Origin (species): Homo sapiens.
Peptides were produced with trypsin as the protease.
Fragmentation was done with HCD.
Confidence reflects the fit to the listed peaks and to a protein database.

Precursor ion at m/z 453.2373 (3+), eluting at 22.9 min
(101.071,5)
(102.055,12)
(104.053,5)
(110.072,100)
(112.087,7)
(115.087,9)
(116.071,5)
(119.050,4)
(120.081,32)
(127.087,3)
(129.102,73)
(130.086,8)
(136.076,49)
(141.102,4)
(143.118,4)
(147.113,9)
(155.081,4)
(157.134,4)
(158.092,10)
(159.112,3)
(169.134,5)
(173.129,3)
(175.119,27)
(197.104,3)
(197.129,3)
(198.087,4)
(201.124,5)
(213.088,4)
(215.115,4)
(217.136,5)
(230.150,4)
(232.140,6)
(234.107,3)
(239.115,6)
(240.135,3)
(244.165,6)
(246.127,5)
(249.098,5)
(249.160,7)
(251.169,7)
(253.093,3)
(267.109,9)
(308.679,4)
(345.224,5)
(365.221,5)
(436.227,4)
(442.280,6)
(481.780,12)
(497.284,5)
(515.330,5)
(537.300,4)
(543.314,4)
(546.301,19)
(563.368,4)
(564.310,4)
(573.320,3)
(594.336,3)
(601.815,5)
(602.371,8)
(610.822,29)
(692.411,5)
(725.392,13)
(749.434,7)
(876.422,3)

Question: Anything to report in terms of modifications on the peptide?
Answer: No.

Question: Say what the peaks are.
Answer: 102.055 E immonium; 110.072 H immonium; 112.087 R-NH3 immonium; 120.081 F immonium; 158.092 y1-NH3; 175.119 y1; 215.115 y2-NH3; 232.140 y2; 239.115 a2; 249.098 b2-H2O; 267.109 b2; 345.224 y3; 481.780 y9²⁺; 515.330 y5; 537.300 y10-H2O²⁺; 546.301 y10²⁺; 601.815 y11-H2O²⁺; 610.822 y11²⁺; 749.434 y7

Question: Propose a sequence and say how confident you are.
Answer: HEEGRFSGLLGR
How sure: almost certain, 99%
Runners-up: none close

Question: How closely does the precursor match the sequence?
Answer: Calculation gives m/z 453.2372, hence an error of +0.2 ppm.